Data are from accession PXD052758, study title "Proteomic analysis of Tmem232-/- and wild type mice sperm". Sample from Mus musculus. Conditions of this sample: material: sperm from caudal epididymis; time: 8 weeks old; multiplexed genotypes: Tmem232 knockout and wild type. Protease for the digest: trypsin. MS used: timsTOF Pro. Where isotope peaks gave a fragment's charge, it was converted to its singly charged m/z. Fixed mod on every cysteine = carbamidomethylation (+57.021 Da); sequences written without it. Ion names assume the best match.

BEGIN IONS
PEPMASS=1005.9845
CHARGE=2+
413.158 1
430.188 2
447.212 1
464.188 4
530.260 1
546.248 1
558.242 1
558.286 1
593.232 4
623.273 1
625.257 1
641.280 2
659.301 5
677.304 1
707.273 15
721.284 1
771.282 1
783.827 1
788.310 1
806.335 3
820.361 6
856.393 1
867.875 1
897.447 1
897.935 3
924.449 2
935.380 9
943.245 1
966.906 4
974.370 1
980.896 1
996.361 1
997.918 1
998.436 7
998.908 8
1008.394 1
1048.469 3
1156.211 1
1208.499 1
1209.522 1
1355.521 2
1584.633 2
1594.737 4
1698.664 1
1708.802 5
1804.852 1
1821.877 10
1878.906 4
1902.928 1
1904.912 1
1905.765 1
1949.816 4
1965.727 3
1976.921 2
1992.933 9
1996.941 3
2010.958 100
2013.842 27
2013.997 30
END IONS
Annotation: 546.248 y5; 924.449 y8 +HQL; 558.286 b5; 1708.802 b14; 1821.877 b15 +I; 1878.906 b16 +G; 1804.852 b15-NH3; 2010.958 prec
Top hit: KVNESTQNWHQLENIGN
Confidence in the match: probable, 90%
Competing matches: nothing close
Modified residues: none
Formula: C85H131N27O30
Monoisotopic mass: 2009.9555 Da
Precursor error: -0.5 ppm
Matched intensity: 40%
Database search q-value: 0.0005
Protein match: Calponin-1 (Cnn1, Q08091)
Species: Mus musculus
Neutral mass: 2009.954 Da
Termini: one end was not made by the enzyme